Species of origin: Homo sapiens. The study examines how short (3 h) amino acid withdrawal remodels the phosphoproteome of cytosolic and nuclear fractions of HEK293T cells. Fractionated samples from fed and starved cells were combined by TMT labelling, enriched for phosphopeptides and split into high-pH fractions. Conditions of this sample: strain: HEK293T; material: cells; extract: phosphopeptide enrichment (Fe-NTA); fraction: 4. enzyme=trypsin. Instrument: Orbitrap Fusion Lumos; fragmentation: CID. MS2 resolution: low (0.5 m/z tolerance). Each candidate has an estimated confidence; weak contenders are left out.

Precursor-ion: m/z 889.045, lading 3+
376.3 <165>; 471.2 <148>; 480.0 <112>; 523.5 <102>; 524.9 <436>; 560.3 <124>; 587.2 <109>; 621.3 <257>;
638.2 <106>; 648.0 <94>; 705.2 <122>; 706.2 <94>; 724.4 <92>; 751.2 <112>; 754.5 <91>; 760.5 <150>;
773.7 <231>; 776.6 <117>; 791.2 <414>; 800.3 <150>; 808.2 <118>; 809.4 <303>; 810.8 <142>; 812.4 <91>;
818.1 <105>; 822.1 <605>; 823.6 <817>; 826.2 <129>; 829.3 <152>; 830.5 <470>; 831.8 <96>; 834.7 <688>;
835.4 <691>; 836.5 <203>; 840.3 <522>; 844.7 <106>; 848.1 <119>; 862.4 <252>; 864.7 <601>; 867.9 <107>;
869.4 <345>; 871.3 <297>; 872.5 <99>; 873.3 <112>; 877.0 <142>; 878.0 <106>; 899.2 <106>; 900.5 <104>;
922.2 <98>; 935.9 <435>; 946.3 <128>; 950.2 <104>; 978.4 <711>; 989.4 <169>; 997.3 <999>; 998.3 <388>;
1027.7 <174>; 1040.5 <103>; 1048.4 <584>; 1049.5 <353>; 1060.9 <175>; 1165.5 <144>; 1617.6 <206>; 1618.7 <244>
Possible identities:
  (+229.16)-SAMDS(+79.97)PVPASM(+15.99)FAPEPSS(+79.97)PGAAR: 0.80
  (+229.16)-S(+79.97)AMDSPVPASM(+15.99)FAPEPSS(+79.97)PGAAR: 0.05
  anything else: 0.15
These differ only in where the modification sits.
Species: Homo sapiens
Observed mass: 2664.113 Da
Matched peaks (first sequence): 997.3 (b7) | 834.7 (y16++) | 822.1 (y8) | 1048.4 (y10) | 524.9 (y10++) | 998.3 (b7 iso1) | 1049.5 (y10 iso1) | 809.4 (b13++) | 1618.7 (b13 iso1) | 773.7 (b12++) | 1617.6 (b13) | 760.5 (b13-H3PO4++) | 800.3 (b6-H3PO4 or b13-H2O++) | 471.2 (y5) | 1165.5 (b9) | 560.3 (y11++) | 873.3 (b15-H3PO4++) | 751.2 (y14++) | 638.2 (y6) | 922.2 (b16-H3PO4++ or b15++) | 724.4 (y8-H3PO4)